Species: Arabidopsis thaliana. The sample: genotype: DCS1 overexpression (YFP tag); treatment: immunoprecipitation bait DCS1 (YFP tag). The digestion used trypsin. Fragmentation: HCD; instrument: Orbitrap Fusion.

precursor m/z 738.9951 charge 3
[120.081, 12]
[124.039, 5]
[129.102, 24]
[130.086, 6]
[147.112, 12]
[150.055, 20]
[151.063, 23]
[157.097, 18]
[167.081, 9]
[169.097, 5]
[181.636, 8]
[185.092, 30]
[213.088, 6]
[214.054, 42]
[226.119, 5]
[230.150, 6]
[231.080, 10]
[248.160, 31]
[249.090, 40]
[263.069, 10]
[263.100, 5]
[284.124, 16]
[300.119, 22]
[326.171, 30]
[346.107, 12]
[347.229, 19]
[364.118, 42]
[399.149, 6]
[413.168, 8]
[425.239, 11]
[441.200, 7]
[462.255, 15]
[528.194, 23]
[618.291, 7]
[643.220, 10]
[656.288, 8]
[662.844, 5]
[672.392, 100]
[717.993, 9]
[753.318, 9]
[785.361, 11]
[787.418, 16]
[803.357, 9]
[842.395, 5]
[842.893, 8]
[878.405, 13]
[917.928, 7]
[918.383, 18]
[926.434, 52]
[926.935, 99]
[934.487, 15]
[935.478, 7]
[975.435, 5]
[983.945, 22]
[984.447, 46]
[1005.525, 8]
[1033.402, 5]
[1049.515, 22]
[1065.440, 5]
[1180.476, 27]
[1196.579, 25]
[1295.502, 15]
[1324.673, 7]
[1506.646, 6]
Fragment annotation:
  120.081 Imm-F
  129.102 y1-H2O
  130.086 y1-NH3
  147.112 y1
  169.097 int PA
  185.092 b2-CH4SO
  213.088 int DP
  230.150 y2-H2O
  231.080 b2-H2O
  248.160 y2
  249.090 b2
  263.069 int M(+15.99)D
  263.100 int FD
  284.124 int DPA
  300.119 b3-CH4SO
  326.171 int DPL
  346.107 b3-H2O
  347.229 y3
  364.118 b3
  399.149 int DPAD
  413.168 int PADE
  425.239 int PLDV
  441.200 int DPLD
  462.255 y4
  528.194 int PADED
  656.288 int PADEDK
  662.844 y11 2+
  672.392 y6
  787.418 y7
  842.395 y14 2+
  842.893 y14 2+ isotope
  917.928 y16-NH3 2+
  926.434 y16 2+
  926.935 y16 2+ isotope
  934.487 y8
  975.435 y17-NH3 2+
  983.945 y17 2+
  984.447 y17 2+ isotope
  1049.515 y9
  1196.579 y10
  1324.673 y11
Ranked matches:
* TM(+15.99)DPADEDKFDFDPLDVTK (confidence 99%)
Formula: C96H143N21O37S; Precursor mass error: -1.8 ppm; Share of listed intensity explained: 75%; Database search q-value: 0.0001; Measured neutral mass: 2213.963 Da; Specificity: one end was not made by the enzyme; Order taken from the database: T1-M2, P4-A5, D6-D8, P14-L15